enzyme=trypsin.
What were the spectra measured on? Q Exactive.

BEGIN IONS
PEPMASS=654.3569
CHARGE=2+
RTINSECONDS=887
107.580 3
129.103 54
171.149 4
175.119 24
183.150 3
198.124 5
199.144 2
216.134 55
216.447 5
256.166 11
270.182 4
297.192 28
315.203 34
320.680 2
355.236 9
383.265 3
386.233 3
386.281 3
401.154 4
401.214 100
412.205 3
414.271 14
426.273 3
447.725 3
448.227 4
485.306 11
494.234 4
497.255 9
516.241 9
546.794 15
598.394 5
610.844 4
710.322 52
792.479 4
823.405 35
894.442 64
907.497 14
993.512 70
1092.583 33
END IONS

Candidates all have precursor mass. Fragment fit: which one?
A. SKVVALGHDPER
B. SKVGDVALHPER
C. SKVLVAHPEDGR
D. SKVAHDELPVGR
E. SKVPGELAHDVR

Selected: A, SKVVALGHDPER.

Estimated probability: 99%
Annotation:
ion	m/z
y1	175.119
y3	401.214
y4	516.241
y6	710.322
y7	823.405
y7++	412.205
y8	894.442
y8++	447.725
y9	993.512
y9++	497.255
y10	1092.583
y10++	546.794
y11++	610.844
b2	216.134
b3	315.203
b4	414.271
b5	485.306
b6	598.394
b8	792.479
b9	907.497
b2-H2O	198.124
b3-H2O	297.192
int VV-CO	171.149
int VV	199.144
int VVA	270.182
int VVAL	383.265
y8++ 13C	448.227